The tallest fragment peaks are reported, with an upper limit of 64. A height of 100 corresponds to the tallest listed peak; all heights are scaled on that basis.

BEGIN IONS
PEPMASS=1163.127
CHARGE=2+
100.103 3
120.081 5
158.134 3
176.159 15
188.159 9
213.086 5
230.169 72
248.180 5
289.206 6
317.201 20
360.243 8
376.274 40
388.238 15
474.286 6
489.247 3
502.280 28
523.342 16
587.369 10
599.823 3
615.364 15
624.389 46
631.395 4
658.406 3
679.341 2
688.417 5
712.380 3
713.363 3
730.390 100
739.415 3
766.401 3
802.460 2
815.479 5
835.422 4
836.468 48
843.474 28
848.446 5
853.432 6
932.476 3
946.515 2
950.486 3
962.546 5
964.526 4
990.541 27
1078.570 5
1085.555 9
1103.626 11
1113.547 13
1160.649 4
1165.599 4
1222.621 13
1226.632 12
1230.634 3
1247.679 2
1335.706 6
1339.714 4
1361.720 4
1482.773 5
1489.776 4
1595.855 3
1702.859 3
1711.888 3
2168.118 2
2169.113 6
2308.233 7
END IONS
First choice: [+229.1629]-SANLDIFLGSNQPDTFK[+229.1629] [0.99]
Matched intensity: 80%
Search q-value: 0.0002
Protein match: Dystroglycan (NEMVEDRAFT_v1g237734, A7REW4)
Location: 127-143
Species: Nematostella vectensis
Peak assignments: 730.390 = b5, 230.169 = cleaved tag, 836.468 = y5, 624.389 = y3, 376.274 = y1, 843.474 = b6, 502.280 = b3, 990.541 = b7, 317.201 = b1, 523.342 = y2, 615.364 = b4, 388.238 = b2, 1222.621 = y9, 1103.626 = b8, 587.369 = a4, 360.243 = a2, 474.286 = a3, 289.206 = a1, 1335.706 = y10, 120.081 = immonium F, 1482.773 = y11, 213.086 = PD internal, 962.546 = a7, 1078.570 = y7, 815.479 = a6, 964.526 = y6, 1165.599 = y8, 1160.649 = b9, 1489.776 = b12, 1361.720 = b11, 1595.855 = y12, 713.363 = b5-NH3, 739.415 = y4, 712.380 = b5-H2O, 1247.679 = b10, 946.515 = y6-H2O

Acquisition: The sample was obtained from Nematostella vectensis. Recorded for this sample: material: decellularized mesoglea (extracellular matrix). Digestion of the proteins employed trypsin. Note that the instrument was Q Exactive.